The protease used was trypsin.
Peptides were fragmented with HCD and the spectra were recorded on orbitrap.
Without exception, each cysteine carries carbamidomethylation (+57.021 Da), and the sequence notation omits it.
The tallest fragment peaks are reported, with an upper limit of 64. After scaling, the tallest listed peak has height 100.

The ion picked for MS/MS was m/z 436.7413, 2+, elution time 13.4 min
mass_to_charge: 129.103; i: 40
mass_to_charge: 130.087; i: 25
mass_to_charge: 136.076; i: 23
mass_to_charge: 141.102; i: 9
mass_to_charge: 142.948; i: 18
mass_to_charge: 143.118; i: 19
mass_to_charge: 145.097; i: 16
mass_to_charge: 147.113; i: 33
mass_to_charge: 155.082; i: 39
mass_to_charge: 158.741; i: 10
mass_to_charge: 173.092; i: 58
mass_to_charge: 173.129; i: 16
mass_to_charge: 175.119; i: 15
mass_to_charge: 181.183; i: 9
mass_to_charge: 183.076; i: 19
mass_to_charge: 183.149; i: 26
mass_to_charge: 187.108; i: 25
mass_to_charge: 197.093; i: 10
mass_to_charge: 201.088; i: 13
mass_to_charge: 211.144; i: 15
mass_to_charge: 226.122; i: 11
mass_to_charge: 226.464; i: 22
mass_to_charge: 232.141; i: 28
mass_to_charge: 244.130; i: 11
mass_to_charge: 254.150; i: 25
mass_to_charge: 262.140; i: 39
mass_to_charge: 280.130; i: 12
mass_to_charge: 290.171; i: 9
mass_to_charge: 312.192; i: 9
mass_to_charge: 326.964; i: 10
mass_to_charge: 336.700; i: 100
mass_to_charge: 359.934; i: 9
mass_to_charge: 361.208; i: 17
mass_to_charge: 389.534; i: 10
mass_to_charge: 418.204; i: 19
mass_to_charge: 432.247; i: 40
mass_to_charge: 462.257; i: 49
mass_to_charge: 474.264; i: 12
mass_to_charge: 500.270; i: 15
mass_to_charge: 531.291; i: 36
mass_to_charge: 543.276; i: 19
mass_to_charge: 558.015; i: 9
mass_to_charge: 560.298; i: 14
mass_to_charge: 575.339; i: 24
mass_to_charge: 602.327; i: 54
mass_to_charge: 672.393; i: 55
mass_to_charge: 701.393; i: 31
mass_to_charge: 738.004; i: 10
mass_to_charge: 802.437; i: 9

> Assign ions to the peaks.
147.113: y1 +K; 262.140: y2 +D; 361.208: y3 +V; 462.257: y4 +T; 575.339: y5 +L; 672.393: y6 +P; 336.700: y6^2; 201.088: b2 +EA; 129.103: y1-H2O; 130.087: y1-NH3; 244.130: y2-H2O; 183.076: b2-H2O; 280.130: b3-H2O; 173.092: a2; 312.192: int. PLT

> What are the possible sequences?
- EAPLTVDK (very high)

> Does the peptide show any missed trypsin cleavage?
Count: 0.

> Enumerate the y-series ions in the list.
y1, y2, y3, y4, y5 and y6.